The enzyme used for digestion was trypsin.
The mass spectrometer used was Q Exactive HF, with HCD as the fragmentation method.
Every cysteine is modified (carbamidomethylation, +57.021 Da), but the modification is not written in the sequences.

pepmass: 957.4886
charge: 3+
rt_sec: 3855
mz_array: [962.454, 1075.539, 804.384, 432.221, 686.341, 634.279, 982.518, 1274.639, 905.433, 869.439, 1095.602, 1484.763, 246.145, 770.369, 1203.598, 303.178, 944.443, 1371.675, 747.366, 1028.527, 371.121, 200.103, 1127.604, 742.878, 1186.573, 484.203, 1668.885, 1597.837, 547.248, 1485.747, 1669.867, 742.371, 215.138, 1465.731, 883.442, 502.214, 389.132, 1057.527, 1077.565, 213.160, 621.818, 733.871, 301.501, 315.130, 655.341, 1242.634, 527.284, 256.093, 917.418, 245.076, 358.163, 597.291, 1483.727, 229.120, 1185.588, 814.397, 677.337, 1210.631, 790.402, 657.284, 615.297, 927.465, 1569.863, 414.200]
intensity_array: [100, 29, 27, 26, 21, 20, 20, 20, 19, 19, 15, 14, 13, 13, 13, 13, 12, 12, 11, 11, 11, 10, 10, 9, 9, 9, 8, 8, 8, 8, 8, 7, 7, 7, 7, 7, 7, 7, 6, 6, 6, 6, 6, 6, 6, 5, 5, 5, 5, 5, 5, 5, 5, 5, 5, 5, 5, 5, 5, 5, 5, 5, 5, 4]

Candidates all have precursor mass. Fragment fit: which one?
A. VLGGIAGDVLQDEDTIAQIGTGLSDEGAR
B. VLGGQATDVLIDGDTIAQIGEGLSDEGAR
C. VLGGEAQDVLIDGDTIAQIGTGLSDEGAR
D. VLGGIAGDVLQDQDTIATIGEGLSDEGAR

Answer C: VLGGEAQDVLIDGDTIAQIGTGLSDEGAR. Matched b and y ions: 13 for A, 8 for B, 20 for C and 7 for D.

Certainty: 0.99
Explained peaks:
m/z 303.178: y3
m/z 432.221: y4
m/z 547.248: y5
m/z 634.279: y6
m/z 747.366: y7
m/z 804.384: y8
m/z 905.433: y9
m/z 962.454: y10
m/z 1075.539: y11
m/z 1203.598: y12
m/z 1274.639: y13
m/z 213.160: b2
m/z 527.284: b6
m/z 655.341: b7
m/z 770.369: b8
m/z 869.439: b9
m/z 982.518: b10
m/z 1095.602: b11
m/z 1210.631: b12
m/z 1483.727: b15
m/z 944.443: y10-H2O
m/z 1057.527: y11-H2O
m/z 1185.588: y12-H2O
m/z 1186.573: y12-NH3
m/z 1465.731: b15-H2O
m/z 742.371: a8
m/z 200.103: internal-AQ
m/z 215.138: internal-TI
m/z 229.120: internal-ID
m/z 245.076: internal-DE
m/z 315.130: internal-AQD
m/z 389.132: internal-DGDT
m/z 414.200: internal-AQDV